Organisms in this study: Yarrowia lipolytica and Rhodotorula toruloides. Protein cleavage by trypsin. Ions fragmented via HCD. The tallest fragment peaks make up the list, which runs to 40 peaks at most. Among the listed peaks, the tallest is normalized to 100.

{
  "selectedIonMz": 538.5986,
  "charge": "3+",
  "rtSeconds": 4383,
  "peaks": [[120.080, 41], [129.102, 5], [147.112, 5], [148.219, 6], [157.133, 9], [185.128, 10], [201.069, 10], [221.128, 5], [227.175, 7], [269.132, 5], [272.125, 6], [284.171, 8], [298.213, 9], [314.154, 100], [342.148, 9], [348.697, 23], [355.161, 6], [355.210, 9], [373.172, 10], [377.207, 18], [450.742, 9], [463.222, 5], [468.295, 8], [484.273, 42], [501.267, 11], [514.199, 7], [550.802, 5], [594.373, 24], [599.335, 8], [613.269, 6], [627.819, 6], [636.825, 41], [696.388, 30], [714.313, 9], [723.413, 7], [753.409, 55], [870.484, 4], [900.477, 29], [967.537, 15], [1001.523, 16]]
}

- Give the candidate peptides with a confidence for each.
  C(nem)IGDVTFGPMLAHK, probability 99%

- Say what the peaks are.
  120.080 = imm. F, 129.102 = y1-H2O, 147.112 = y1, 157.133 = internal LA-CO, 185.128 = internal LA, 201.069 = a1, 272.125 = internal GDV, 284.171 = y2, 314.154 = a2, 342.148 = b2, 348.697 = y6^2, 355.210 = y3, 373.172 = internal GDVT, 377.207 = y7^2, 450.742 = y8^2, 463.222 = internal DVTF, 468.295 = y4, 501.267 = y9^2, 514.199 = b4, 550.802 = y10^2, 599.335 = y5, 613.269 = b5, 627.819 = y12-H2O^2, 636.825 = y12^2, 696.388 = y6, 714.313 = b6, 753.409 = y7, 900.477 = y8, 1001.523 = y9

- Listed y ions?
  y1, y2, y3, y4, y5, y6, y7, y8, y9, y10 and y12.

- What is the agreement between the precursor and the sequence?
  The calculated m/z equals 538.5987; accordingly, the error equals -0.1 ppm.

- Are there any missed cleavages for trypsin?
  None present.

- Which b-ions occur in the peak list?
  b2, b4, b5 and b6.